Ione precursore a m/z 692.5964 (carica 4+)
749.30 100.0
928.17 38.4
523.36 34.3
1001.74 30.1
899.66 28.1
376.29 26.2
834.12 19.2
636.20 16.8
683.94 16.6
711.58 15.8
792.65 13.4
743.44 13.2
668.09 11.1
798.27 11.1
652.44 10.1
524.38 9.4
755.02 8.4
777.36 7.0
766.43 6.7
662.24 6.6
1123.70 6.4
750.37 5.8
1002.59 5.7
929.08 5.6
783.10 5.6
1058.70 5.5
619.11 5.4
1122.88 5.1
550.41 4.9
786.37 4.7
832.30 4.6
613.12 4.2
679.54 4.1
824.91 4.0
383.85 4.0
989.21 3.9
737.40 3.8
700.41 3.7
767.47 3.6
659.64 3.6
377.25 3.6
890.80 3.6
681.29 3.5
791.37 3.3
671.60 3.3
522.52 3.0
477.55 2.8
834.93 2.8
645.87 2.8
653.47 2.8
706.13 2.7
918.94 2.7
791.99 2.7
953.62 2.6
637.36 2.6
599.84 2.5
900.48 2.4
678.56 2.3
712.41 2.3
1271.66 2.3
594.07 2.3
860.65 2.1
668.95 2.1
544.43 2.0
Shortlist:
1) [TMT6plex]-LMVSMLDRDMSGTMGFNEFK[TMT6plex] | almost certain, 99%
Modifications: a TMT 6/10/11-plex tag on the N-terminus and a TMT 6/10/11-plex tag on K20 | Molecular formula: C114[13C]8H197N27[15N]2O35S4 | Theoretical neutral mass: 2766.3619 Da | Precursor mass error: -1.9 ppm | Matched intensity: 60% | Bonds covered: 10 of 19 | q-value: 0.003 | From protein: Sorcin (SRI, P30626) | Protein's organism: Homo sapiens
Ion assignments: 376.29 y1 | 523.36 y2 | 652.44 y3 | 766.43 y4 | 989.21 y15^2+ | 791.37 b5 | 711.58 b10^2+ | 755.02 b11^2+ | 834.12 b13^2+ | 899.66 b14^2+ | 928.17 b15^2+ | 1001.74 b16^2+ | 1058.70 b17^2+ | 749.30 y4-17 or b18^3+ | 377.25 y1 13C | 524.38 y2 13C | 653.47 y3 13C | 767.47 y4 13C

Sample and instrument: The sample analysed here came from Homo sapiens. Conditions of this sample: fraction: 5. The proteins were cleaved with trypsin. Acquisition: CID on Orbitrap Fusion Lumos. Expect fragment mass errors of up to 0.5 m/z.